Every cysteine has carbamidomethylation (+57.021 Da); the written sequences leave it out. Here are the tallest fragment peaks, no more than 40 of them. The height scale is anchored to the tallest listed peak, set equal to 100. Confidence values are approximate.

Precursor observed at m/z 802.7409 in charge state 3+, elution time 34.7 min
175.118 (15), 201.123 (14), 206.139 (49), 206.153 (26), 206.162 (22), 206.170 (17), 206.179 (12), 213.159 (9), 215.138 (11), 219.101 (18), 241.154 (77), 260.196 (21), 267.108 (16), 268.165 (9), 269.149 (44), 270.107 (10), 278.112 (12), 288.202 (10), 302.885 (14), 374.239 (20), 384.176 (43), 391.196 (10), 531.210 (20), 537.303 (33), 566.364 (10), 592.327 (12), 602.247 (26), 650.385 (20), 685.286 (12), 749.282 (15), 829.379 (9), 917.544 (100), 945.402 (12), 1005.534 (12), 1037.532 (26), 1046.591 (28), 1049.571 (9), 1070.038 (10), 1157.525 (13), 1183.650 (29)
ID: (ac)-IEDMAM(ox)LTFLHEPAVLYNLK (confidence 85%); or none of these (confidence 15%)
Mods: acetylation on the N-terminus and oxidation on M6
Calculated monoisotopic mass: 2405.2011 Da
Share of listed intensity explained: 43%
Cleavages seen: 11 of 19
Precursor neutral mass: 2405.201 Da
Peak annotations:
260.196 → y2
268.165 → internal-PAV
374.239 → y3
391.196 → internal-LYN
531.210 → b4
537.303 → y4
592.327 → y10^2+
602.247 → b5
650.385 → y5
685.286 → b6-CH4SO
749.282 → b6
829.379 → b14^2+
917.544 → y8
945.402 → b8-H2O
1046.591 → y9
1183.650 → y10

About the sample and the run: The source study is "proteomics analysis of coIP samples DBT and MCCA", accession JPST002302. The biological material was derived from Mus musculus. Recorded for this sample: treatment: anti-MCCA antibody pull-down. The peptides result from digestion with trypsin. Mass spectrometer: Q Exactive. Fragmentation method: HCD.